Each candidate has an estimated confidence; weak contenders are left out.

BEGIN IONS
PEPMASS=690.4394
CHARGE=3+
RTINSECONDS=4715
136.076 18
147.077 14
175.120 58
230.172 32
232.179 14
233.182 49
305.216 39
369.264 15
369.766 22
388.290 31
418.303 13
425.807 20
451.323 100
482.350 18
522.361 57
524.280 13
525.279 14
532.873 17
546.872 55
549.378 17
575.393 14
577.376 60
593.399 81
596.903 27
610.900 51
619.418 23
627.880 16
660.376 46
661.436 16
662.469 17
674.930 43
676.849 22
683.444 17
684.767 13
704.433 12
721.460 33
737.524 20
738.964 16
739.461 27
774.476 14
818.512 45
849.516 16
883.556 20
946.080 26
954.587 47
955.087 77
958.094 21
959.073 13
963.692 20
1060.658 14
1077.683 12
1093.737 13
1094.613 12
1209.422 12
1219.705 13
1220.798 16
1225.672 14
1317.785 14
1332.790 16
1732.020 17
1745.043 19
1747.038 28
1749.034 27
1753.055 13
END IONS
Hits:
#1 (+304.21)-K(+304.21)ILEQQQAAK(+304.21) | 0.99
Formula: C74[13C]21H164N18[15N]6O25; Theoretical neutral mass: 2068.2826 Da; Precursor error: +6.6 ppm; Intensity explained: 41%; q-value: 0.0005
Peak identities: [(305.216, "cleaved tag"), (369.264, "b1++"), (425.807, "b2++"), (451.323, "y1"), (482.350, "b3++"), (522.361, "y2"), (546.872, "b4++"), (593.399, "y3"), (610.900, "b5++"), (674.930, "b6++"), (684.767, "parent-NH3+++"), (704.433, "y4-NH3"), (721.460, "y4"), (737.524, "b1"), (738.964, "b7++"), (739.461, "b7++ M+1"), (774.476, "b8++"), (849.516, "y5"), (963.692, "b3"), (1219.705, "y8"), (1220.798, "b5"), (1332.790, "y9")]

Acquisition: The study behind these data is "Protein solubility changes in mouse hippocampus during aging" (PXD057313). The sample derives from Mus musculus. Digested with trypsin. Acquisition: HCD on Orbitrap Exploris 480.